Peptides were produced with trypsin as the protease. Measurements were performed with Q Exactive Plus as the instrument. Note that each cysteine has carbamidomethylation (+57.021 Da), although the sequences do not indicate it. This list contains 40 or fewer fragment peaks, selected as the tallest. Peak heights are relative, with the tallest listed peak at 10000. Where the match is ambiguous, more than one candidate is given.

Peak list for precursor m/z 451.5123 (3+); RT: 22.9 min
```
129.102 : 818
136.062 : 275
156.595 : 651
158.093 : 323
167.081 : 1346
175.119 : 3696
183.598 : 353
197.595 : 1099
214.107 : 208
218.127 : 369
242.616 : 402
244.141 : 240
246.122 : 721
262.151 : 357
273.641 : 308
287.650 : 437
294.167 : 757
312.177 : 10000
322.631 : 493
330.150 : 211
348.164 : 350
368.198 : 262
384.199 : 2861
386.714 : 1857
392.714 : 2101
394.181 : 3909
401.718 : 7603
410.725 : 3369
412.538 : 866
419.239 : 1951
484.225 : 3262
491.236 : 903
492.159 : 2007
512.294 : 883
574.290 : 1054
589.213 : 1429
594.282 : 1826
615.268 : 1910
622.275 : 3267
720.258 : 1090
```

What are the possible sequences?
EGS(ph)RPMMGDHR 99%

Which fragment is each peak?
156.595  y2^2
158.093  y1-NH3
175.119  y1
214.107  y3^2
242.616  y4^2
294.167  y2-H2O
312.177  y2
484.225  y4
491.236  y8-H2O^2
492.159  b4-H2O
589.213  b5-H2O
615.268  y5
720.258  b6-H2O

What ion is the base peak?
Peak m/z 312.177 -> y2: the last 2 residues (HR), charge 1+.

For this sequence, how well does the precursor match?
m/z (calc) = 451.5127; error = -0.9 ppm.

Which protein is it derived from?
Scaffold attachment factor B2 (SAFB2, Q14151), residues 785 to 795.